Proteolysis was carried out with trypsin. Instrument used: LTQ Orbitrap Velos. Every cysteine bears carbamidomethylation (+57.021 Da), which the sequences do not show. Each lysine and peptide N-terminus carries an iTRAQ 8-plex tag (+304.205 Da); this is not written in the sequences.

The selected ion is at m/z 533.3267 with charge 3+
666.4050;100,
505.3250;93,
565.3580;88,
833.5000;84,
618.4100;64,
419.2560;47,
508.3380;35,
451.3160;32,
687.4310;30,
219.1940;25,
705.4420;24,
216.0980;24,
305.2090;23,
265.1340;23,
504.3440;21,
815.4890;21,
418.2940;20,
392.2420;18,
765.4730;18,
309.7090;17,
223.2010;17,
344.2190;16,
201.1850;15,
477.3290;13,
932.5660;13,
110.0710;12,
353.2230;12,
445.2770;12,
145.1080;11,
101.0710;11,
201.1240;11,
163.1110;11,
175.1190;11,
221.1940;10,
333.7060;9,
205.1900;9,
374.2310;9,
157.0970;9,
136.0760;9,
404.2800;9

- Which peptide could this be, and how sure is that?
  SIISQVTGGK
Confidence: 0.99
Alternatives: none

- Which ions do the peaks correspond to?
  101.07  immonium Q
201.12  int(IS)
216.10  int(SQ)
305.21  whole tag
333.71  y4++
374.23  y5-H2O++
392.24  b1
451.32  y1
477.33  a2
505.33  b2
508.34  y2
565.36  y3
618.41  b3
666.41  y4
687.43  b4-H2O
705.44  b4
765.47  y5
815.49  b5-H2O
833.50  b5
932.57  b6

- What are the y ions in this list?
  y1, y2, y3, y4 and y5.